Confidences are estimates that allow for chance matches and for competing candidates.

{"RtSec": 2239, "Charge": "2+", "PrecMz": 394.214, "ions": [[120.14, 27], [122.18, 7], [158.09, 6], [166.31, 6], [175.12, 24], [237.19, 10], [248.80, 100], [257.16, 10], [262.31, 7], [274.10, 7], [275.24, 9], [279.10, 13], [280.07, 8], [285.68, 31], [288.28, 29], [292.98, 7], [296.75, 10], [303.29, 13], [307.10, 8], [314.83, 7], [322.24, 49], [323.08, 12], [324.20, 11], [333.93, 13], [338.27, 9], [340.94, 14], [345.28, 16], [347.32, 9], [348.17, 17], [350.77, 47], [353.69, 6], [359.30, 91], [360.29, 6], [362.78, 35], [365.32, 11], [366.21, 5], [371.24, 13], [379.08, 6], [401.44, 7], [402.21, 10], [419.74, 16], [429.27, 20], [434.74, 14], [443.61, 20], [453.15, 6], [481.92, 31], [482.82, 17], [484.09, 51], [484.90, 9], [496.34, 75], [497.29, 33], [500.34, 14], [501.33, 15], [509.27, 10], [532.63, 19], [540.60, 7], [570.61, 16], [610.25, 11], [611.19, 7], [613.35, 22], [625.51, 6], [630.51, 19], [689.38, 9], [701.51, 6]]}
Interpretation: SGFHALR
Certainty: 0.99
Formula: C35H54N12O9 | Intensity explained: 47% | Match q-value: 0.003 | Neutral mass: 786.413 Da | Termini: one end was not made by the enzyme
Ion assignments: 175.12 [y1], 288.28 [y2], 359.30 [y3], 496.34 [y4], 248.80 [y4 2+], 322.24 [y5 2+], 350.77 [y6 2+], 429.27 [b4], 500.34 [b5], 613.35 [b6], 158.09 [y1-NH3], 625.51 [y5-H2O], 274.10 [b3-H2O], 120.14 [Imm-F], 360.29 [y3 M+1], 497.29 [y4 M+1]

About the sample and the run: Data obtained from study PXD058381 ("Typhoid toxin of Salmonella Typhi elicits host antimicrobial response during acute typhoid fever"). The biological source of the sample is Homo sapiens. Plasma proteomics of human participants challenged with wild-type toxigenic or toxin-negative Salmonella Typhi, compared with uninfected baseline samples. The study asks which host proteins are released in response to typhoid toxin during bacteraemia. Sample details: material: blood plasma, immunodepleted of 14 abundant proteins. Enzymatic digestion was performed using trypsin. Note that the data were acquired on LTQ Orbitrap Elite with CID fragmentation. Fragment masses are of low resolution, good to about 0.5 m/z.